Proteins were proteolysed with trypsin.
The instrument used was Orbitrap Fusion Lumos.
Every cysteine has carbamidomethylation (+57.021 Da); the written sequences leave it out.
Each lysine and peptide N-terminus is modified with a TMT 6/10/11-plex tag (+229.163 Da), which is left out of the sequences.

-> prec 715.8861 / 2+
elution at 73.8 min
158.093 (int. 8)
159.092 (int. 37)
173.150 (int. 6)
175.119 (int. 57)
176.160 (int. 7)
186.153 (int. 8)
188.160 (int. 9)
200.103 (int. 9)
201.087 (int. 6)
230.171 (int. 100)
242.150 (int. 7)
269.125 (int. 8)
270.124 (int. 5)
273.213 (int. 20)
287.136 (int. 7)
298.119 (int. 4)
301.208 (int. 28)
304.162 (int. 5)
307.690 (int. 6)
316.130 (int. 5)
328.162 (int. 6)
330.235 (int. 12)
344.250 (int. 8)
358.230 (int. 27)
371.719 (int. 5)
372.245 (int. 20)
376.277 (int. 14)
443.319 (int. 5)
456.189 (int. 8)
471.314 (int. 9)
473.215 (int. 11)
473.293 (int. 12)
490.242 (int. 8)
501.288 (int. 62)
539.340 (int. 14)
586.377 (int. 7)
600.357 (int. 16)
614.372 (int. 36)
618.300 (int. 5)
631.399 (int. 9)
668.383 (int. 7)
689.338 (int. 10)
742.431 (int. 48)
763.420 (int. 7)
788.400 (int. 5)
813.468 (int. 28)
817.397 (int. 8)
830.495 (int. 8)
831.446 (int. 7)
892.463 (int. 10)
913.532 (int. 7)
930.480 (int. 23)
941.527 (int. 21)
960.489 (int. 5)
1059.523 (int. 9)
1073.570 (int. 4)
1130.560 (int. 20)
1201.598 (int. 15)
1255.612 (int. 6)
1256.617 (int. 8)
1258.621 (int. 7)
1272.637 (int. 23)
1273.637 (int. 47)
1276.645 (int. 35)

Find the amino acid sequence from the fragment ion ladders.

The precursor at m/z 715.8861, charge 2+, has a neutral mass of 1429.758 Da.

y series, C-terminal residue first, counted from water plus a proton (19.018):
y1 175.119: +156.101 = R
y2 304.162: +129.043 = E
y3 490.242: +186.080 = W
y4 618.300: +128.058 = Q
y5 689.338: +71.038 = A
y6 817.397: +128.059 = Q
y7 930.480: +113.083 = L/I
y8 1059.523: +129.043 = E
y9 1130.560: +71.037 = A
Difference between MH+ and the last y ion: 300.20 = A with the terminal +229.16

The b series is read from the N-terminus and starts from a proton (1.007):
b1 301.208: +300.201 = A with the terminal +229.16
b2 372.245: +71.037 = A
b3 501.288: +129.043 = E
b4 614.372: +113.084 = L/I
b5 742.431: +128.059 = Q
b6 813.468: +71.037 = A
b7 941.527: +128.059 = Q
Last b ion to whole peptide (MH+, less water): 471.23 = a gap of unknown composition

The match is AAELQAQWER (calculated mass 1429.752 Da). The masses do not tell L from I, so that choice is not read from the ladders.

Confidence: very strong, 99%
Explained peaks: y1-17 (158.093); immonium W (159.092); y1 (175.119); internal QA (200.103); internal AE (201.087); cleaved tag (230.171); internal LQ (242.150); a1 (273.213); y2-17 (287.136); internal WE-18 (298.119); b1 (301.208); y2 (304.162); internal WE (316.130); internal QAQ (328.162); a2 (344.250); b2 (372.245); y3-17 (473.215); a3 (473.293); y3 (490.242); b3 (501.288); a4 (586.377); b4 (614.372); y4 (618.300); y5 (689.338); b5 (742.431); b6 (813.468); y6 (817.397); a7 (913.532); y7 (930.480); b7 (941.527); y8 (1059.523); y9 (1130.560)
Likely also present: QIEYEYK (2+, m/z 715.90): y1 (376.277); b2 (471.314); y2 (539.340); b3 (600.357); y3 (668.383); b4 (763.420); y4 (831.446); b5 (892.463); y5 (960.489); y6 (1073.570)